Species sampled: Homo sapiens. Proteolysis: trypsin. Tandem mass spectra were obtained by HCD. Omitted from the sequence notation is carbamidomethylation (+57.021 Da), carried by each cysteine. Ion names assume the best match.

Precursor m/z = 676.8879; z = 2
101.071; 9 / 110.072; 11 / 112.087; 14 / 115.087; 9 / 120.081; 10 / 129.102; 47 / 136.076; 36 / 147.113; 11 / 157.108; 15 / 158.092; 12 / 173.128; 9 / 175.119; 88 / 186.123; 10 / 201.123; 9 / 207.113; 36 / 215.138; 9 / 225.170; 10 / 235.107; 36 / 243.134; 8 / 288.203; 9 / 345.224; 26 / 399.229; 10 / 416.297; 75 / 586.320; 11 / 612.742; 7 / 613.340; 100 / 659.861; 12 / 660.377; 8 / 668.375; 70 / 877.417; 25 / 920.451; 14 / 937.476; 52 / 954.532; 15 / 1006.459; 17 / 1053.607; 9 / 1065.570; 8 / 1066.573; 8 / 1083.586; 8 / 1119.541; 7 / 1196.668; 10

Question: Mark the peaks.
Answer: y(1) (175.119), y(3) (416.297), prec-NH3++ (668.375), b(7) (937.476), Imm-Y (136.076), y(7) (954.532), y(1)-H2O (157.108), Imm-R-NH3 (112.087), b(7)-NH3 (920.451), y(1)-NH3 (158.092), y(9) (1196.668), Imm-F (120.081), internal LE-CO (215.138), y(2) (288.203), internal LE (243.134), b(8) isotope (1066.573), y(8) (1083.586), b(8) (1065.570)

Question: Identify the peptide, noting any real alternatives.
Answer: RLEFLYDKLR, probability 99%
Probable second peptide in the scan: AYLEGTCVDGLR [z=2] - b(2) (235.107), y(3) (345.224), y(8) (877.417), y(9) (1006.459), y(10) (1119.541)